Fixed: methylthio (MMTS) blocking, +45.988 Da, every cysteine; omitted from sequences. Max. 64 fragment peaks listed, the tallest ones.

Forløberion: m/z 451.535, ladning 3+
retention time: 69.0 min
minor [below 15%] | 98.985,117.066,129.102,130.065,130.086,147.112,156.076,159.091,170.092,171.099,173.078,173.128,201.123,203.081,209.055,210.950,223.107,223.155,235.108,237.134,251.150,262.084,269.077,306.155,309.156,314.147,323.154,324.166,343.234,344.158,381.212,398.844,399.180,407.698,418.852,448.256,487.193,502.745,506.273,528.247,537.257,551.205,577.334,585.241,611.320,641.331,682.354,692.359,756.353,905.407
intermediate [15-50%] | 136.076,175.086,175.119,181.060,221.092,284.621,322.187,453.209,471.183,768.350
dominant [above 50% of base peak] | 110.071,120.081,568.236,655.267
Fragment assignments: 175.119 y1, 322.187 y2, 471.183 y3, 568.236 y4, 284.621 y4²⁺, 655.267 y5, 768.350 y6, 905.407 y7, 453.209 y7²⁺, 502.745 y8²⁺, 262.084 b2, 585.241 b5, 551.205 y4-NH3, 537.257 y9-H2O²⁺, 173.128 int(LS-CO), 201.123 int(LS), 223.155 int(HL-CO), 237.134 int(VH), 251.150 int(HL), 306.155 int(SVH-H2O), 324.166 int(SVH), 110.071 Imm-H, 120.081 Imm-F
Peptide candidates: {"NM(+15.99)SVHLSPCFR": 0.99}
Molecular formula: C56H89N17O16S3; Calculated mass: 1351.5835 Da; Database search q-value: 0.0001; Source protein: Small ribosomal subunit protein uS17 (RPS11, P62280); Organism: Homo sapiens; Measured neutral mass: 1351.583 Da; Residues the ladder does not order: N1-M2

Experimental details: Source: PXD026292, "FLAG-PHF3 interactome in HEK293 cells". Sample organism: Homo sapiens. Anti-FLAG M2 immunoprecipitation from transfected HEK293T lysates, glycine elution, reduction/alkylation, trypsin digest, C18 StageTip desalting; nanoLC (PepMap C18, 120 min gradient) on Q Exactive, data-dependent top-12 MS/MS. Sample conditions: strain: HEK293T; material: cells (anti-FLAG immunoprecipitate); treatment: empty vector control; time: 48 h after transfection; extract: glycine eluate, trypsin digest. Proteins were subjected to digestion with trypsin. MS instrument: Q Exactive | fragmentation: HCD.